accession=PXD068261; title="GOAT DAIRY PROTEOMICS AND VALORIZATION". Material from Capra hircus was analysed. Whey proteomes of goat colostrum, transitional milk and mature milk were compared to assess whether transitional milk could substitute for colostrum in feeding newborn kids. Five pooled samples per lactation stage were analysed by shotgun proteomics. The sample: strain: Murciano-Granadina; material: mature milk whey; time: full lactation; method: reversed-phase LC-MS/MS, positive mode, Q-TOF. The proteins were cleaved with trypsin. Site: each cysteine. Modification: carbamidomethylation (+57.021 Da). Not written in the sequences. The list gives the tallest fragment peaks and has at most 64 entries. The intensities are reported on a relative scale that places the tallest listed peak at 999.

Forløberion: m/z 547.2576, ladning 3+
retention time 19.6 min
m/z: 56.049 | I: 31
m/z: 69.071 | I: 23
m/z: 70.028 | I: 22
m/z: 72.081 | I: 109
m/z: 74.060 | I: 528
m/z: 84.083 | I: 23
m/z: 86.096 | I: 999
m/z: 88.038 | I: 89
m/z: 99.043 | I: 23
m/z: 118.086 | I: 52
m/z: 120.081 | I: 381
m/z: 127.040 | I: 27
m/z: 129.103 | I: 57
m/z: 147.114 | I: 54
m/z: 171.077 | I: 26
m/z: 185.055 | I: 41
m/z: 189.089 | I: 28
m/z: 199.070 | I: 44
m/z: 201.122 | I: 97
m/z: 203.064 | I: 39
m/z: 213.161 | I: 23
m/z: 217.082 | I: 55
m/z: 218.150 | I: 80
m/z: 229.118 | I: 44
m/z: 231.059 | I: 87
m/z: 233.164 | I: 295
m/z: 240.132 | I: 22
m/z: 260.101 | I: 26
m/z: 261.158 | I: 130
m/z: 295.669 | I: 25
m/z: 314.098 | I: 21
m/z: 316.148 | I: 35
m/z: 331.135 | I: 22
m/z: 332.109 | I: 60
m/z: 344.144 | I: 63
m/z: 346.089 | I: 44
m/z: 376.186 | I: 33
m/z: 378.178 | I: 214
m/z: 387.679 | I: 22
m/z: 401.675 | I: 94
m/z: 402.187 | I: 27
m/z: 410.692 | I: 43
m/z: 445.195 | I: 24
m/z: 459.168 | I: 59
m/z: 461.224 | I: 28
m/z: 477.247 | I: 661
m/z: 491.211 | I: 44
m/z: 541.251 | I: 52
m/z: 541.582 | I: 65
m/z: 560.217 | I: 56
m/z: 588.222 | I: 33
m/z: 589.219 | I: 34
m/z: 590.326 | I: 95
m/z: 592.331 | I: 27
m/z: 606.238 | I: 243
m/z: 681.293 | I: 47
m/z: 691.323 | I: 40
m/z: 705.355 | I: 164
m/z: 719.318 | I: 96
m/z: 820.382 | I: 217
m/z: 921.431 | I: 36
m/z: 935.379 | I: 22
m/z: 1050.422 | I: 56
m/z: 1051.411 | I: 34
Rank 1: FLDDDLTDDIVCAK
Match confidence: secure, 99%
Molecular formula: C70H110N16O27S | Theoretical neutral mass: 1638.7447 Da | Error: +3.8 ppm | Matched intensity: 89% | Backbone bonds with an ion: 12 of 13 | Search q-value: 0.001 | Residues whose order the peaks leave open: F1-L2
What each peak is: 86.10 -> Imm-L/I, 477.25 -> y_4, 74.06 -> y_1++, 120.08 -> Imm-F, 233.16 -> a_2, 606.24 -> b_5, 820.38 -> b_7, 378.18 -> y_3, 705.36 -> y_6, 261.16 -> b_2, 72.08 -> Imm-V, 201.12 -> y_2-NH3, 719.32 -> b_6, 590.33 -> y_5, 88.04 -> Imm-D, 231.06 -> int(DD), 218.15 -> y_2, 541.58 -> prec-NH3+++, 344.14 -> int(LDD), 332.11 -> int(TDD), 459.17 -> int(LDDD), 129.10 -> y_1-H2O, 1050.42 -> b_9, 217.08 -> int(TD), 147.11 -> y_1, 541.25 -> prec-H2O+++, 681.29 -> y_12-H2O++, 199.07 -> int(TD-H2O), 346.09 -> int(DDD), 229.12 -> int(LD), 491.21 -> b_4, 410.69 -> y_7++, 691.32 -> a_6, 203.06 -> int(DD-CO), 921.43 -> y_8, 588.22 -> b_5-H2O, 376.19 -> b_3, 461.22 -> y_8++, 402.19 -> y_7-NH3++, 295.67 -> y_5++, 445.20 -> int(DDLT), 213.16 -> int(IV), 314.10 -> int(TDD-H2O)